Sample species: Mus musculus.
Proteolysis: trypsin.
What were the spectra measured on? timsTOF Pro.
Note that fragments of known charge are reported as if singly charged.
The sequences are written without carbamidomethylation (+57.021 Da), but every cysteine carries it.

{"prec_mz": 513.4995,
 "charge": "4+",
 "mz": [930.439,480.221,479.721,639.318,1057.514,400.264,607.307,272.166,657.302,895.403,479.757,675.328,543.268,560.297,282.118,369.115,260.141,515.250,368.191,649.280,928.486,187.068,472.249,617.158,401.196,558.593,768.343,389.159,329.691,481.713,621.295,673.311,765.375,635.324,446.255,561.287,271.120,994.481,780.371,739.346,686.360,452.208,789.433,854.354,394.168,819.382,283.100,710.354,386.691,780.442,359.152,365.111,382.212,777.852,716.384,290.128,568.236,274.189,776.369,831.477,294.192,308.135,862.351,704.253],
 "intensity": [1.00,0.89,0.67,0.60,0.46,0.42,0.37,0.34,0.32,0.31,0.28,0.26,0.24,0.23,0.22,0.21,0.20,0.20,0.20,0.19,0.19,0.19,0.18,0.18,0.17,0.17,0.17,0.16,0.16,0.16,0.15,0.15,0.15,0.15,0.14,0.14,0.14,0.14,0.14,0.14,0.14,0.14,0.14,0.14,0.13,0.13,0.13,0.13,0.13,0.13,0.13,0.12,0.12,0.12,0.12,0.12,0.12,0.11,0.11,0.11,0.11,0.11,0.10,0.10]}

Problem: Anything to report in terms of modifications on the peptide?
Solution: Nope.

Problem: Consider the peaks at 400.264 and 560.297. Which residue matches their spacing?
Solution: A difference of 160.033 is observed; it matches cysteine (C) with carbamidomethylation, residue mass 160.031.

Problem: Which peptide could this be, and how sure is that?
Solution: {"RVEYSHGEVVGYDCKPR": 0.99}

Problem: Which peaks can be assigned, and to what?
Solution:
930.439,b16-NH3(2+)
479.721,b8(2+)
1057.514,b9
400.264,y3
607.307,b11(2+)
272.166,y2
657.302,y5-H2O
895.403,y7
675.328,y5
543.268,y4-NH3
560.297,y4
282.118,internal SHG
368.191,b3-NH3
635.324,b5
994.481,y8
386.691,b6(2+)

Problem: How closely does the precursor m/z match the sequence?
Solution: Error -0.1 ppm vs. calculated m/z 513.4995.

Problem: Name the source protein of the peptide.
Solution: Complement factor H-related protein C (Cfhr4, Q0KHD3), residues 349 to 365.

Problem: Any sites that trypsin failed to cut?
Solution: 1 left uncut: after R1.

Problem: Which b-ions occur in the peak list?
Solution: b5, b6, b8, b9 and b11.